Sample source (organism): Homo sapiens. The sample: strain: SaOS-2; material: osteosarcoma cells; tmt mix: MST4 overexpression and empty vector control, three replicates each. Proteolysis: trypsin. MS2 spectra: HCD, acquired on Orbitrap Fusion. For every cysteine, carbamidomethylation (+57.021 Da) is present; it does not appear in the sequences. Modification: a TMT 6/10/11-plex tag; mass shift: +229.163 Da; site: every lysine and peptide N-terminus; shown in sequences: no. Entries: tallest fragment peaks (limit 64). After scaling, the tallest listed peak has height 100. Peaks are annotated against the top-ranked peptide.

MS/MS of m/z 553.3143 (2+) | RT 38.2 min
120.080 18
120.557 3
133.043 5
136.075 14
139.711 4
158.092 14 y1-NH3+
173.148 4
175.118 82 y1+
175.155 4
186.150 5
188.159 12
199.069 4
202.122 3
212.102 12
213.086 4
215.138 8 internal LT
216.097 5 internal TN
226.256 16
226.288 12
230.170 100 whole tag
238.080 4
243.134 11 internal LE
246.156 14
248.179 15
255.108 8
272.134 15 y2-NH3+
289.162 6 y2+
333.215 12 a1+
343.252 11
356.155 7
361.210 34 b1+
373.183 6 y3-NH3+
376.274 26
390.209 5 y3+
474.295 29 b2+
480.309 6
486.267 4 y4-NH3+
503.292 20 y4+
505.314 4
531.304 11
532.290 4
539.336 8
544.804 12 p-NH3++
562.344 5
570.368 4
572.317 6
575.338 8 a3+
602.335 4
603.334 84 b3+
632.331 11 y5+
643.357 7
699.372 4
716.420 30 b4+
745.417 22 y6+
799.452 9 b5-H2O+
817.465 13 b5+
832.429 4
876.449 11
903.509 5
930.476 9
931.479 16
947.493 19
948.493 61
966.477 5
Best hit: MLELTNR (99%)
Theoretical neutral mass: 1104.6164 Da
Error: -2.1 ppm
Matched intensity: 58%
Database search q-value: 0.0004
Source protein: Centromere-associated protein E (CENPE, Q02224)
Residues: 1571-1577
Neutral mass: 1104.614 Da